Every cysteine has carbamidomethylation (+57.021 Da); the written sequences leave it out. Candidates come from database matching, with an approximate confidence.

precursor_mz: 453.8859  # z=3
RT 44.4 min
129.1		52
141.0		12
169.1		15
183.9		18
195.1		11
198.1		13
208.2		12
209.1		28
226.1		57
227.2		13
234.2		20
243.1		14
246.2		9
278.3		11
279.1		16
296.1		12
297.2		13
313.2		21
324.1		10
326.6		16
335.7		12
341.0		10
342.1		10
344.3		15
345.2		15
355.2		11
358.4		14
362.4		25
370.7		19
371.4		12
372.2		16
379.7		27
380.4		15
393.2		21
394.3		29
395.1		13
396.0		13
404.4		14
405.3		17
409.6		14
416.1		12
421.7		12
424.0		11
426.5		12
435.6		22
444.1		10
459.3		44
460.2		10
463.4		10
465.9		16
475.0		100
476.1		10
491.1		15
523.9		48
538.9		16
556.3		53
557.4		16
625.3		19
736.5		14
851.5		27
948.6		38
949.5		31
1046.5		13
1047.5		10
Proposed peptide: ANKPPES(+79.97)PPQSK - 99%
Modifications: phosphorylation on S7
Calculated mass: 1358.6231 Da
Error: +9.3 ppm
Share of listed intensity explained: 40%
Cleavages seen: 4 of 11
Protein match: Inner nuclear membrane protein HEH2 (HEH2, Q03281)
Organism: Saccharomyces cerevisiae
Precursor neutral mass: 1358.636 Da
Annotation: y1-H2O at 129.1 | b2-NH3 at 169.1 | y2 at 234.2 | b3-NH3 at 297.2 | y6-H3PO4(2+) at 313.2 | y3-H2O at 344.3 | y6(2+) or y3 at 362.4 | p-H3PO4(3+) at 421.7 | y4 at 459.3 | y4 iso1 at 460.2 | y9-H3PO4(2+) or y8(2+) at 475.0 | y9(2+) at 523.9 | y10-H3PO4(2+) at 538.9 | y5 at 556.3 | y5 iso1 at 557.4 | y8-H3PO4 at 851.5 | y9 at 1046.5 | y9 iso1 at 1047.5

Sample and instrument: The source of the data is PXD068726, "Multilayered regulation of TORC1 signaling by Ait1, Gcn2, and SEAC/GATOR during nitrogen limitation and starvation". The sample derives from Saccharomyces cerevisiae. The digest was prepared with trypsin. Which instrument? Orbitrap Fusion Lumos. Low-resolution MS/MS; allow 0.5 m/z on fragment masses.